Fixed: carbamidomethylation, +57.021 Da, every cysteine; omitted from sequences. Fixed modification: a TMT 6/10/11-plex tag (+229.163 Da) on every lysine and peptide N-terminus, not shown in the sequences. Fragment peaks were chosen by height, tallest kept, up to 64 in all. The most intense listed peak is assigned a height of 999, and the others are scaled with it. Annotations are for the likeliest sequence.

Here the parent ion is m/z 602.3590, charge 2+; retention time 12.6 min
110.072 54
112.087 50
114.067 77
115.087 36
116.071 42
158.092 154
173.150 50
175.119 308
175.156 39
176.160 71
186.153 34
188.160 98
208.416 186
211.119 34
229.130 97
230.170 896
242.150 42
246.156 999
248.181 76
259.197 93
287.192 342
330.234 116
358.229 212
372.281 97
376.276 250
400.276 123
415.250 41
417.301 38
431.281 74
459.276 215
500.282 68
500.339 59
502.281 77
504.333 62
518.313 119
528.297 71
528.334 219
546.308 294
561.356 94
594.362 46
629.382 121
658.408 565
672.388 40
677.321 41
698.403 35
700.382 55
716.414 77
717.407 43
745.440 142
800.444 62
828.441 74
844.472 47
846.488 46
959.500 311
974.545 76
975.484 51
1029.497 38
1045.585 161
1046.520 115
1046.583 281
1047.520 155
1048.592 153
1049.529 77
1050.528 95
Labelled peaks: 376.276 (y1 +K), 504.333 (y2 +Q), 561.356 (y3 +G), 658.408 (y4 +P), 745.440 (y5 +S), 846.488 (y6 +T), 287.192 (b1 +G), 358.229 (b2 +A), 459.276 (b3 +T), 546.308 (b4 +S), 700.382 (b6 +PG), 828.441 (b7 +Q), 528.297 (b4-H2O), 259.197 (a1), 330.234 (a2), 431.281 (a3), 518.313 (a4), 672.388 (a6), 800.444 (a7), 230.170 (cleaved tag)
Best hit: GATSPGQK
ID confidence: 99%
Could also be: -
Molecular formula: C46[13C]8H92N12[15N]2O16 | Calculated mass: 1202.7025 Da | Mass error: +0.8 ppm | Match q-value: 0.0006 | Source protein: WD repeat-containing protein 43 (WDR43, Q15061) | Residues: 587-594 | Protein's organism: Homo sapiens | Observed mass: 1202.703 Da

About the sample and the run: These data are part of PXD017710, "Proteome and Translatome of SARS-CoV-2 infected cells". Taxon: Homo sapiens. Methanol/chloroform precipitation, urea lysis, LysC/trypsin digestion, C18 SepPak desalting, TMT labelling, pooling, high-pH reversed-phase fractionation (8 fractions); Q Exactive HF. Digestion of the proteins employed trypsin. The fragmentation method was HCD, and the measurements were made on Q Exactive HF.